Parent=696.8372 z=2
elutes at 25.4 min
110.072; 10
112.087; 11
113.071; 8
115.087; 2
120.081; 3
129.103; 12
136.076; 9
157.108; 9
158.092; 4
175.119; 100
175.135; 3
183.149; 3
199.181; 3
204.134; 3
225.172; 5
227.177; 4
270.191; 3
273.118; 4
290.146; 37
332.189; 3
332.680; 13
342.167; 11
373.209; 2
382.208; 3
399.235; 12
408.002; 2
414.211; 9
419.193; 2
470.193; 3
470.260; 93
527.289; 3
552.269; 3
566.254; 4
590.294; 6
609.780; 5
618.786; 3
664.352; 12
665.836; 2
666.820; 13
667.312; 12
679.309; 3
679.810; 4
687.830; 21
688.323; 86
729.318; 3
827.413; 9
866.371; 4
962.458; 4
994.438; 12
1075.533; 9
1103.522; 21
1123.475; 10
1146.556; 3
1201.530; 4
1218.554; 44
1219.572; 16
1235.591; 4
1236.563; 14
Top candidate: RIEQHYFEDR
Chance of being right: 99%
Other contenders: n/a
Mods: none
Chemical formula: C61H89N19O19
Precursor error: +1.2 ppm
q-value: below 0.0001
Protein match: Metaxin-2 (MTX2, O75431)
Location: 248-257
Protein's organism: Homo sapiens
Measured neutral mass: 1391.660 Da
Order not shown by the fragments: none
Fragment annotation: 110.072 = Imm-H, 112.087 = Imm-R-NH3, 120.081 = Imm-F, 136.076 = Imm-Y, 157.108 = y1-H2O+, 158.092 = y1-NH3+, 175.119 = y1+, 270.191 = b2+, 273.118 = y2-NH3+, 290.146 = y2+, 332.680 = b5++, 382.208 = b3-NH3+, 399.235 = b3+, 414.211 = b6++, 419.193 = y3+, 527.289 = b4+, 552.269 = b8++, 566.254 = y4+, 609.780 = b9++, 618.786 = y9++, 664.352 = b5+, 687.830 = p-H2O++, 688.323 = p-NH3++, 729.318 = y5+, 827.413 = b6+, 866.371 = y6+, 994.438 = y7+, 1075.533 = a8+, 1103.522 = b8+, 1123.475 = y8+, 1201.530 = b9-NH3+, 1218.554 = b9+, 1236.563 = y9+

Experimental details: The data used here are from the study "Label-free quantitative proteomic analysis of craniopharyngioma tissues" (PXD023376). Taxon: Homo sapiens. Peptides were generated by digestion with trypsin. Fragmentation: HCD; instrument: Q Exactive Plus.